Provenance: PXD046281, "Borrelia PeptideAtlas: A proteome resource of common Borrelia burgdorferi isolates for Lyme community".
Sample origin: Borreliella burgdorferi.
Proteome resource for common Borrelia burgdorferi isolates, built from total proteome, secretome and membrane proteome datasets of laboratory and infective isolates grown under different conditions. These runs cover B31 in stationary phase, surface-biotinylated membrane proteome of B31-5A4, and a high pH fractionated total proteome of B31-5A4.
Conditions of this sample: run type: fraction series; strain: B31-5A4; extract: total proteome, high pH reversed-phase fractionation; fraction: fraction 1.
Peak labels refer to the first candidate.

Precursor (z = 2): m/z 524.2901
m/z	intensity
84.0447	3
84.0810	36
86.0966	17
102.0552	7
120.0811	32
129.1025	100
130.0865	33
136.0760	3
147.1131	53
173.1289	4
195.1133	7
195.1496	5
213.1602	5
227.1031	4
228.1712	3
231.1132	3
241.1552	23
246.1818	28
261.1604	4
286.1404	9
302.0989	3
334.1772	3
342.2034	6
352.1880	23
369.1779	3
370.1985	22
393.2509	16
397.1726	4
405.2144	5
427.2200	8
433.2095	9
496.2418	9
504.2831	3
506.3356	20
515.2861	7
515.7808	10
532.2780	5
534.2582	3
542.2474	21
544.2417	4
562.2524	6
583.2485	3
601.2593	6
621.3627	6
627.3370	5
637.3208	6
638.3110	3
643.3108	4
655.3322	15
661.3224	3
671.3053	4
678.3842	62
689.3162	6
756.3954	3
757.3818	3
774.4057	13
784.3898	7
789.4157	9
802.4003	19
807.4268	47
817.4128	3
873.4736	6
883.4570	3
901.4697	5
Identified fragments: none made
Putative peptide: unknown
Measured neutral mass: 1046.566 Da